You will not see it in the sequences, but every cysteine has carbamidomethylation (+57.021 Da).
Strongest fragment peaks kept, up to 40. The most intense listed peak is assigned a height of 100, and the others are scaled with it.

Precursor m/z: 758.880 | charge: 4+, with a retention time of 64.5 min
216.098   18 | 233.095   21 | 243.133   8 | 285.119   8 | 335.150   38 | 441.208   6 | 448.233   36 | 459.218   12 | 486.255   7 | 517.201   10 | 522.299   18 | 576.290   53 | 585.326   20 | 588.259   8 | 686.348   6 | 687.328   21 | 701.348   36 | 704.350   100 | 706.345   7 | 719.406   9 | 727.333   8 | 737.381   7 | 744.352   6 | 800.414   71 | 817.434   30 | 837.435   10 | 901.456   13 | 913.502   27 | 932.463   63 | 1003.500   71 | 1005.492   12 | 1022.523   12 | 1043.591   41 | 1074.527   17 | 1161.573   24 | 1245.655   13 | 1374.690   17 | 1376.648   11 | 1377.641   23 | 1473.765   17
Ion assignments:
216.098  b2+
243.133  int(EL)
335.150  y2+
441.208  b4-H2O+
448.233  y3+
459.218  b4+
486.255  int(KDEL)
576.290  y4+
588.259  b5+
686.348  b13++
687.328  y5-NH3+
701.348  b6+
704.350  y5+
800.414  b7+
817.434  y6+
913.502  b8+
932.463  y7+
1003.500  y8+
1074.527  y9+
1161.573  y10+
1376.648  y12+
Peptide: SQKDELVLSGNSLEGVSQSAADIQQICR
Assignment confidence: 0.99
Formula: C124H210N38O48S
Theoretical neutral mass: 3031.4880 Da
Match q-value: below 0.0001
Source protein: Large ribosomal subunit protein uL6 alpha-beta domain-containing protein (SMACR_04274, A0A8S9A2S4)
Species: Sordaria macrospora
Observed mass: 3031.491 Da
Likely interfering peptide: TMLEQSLVESDPQVAEIMKK (3+, m/z 759.39): b2+ 233.095, y9+ 1043.591, y11+ 1245.655, y12+ 1374.690, y13+ 1473.765

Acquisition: The sample comes from Sordaria macrospora. Conditions of this sample: strain: R19027 (wild type); genotype: wild type; genome: PRJNA391581; material: mycelium; time: 7 days; medium: BMM liquid medium; method: trypsin digestion, pH 8. Proteolysis was carried out with trypsin.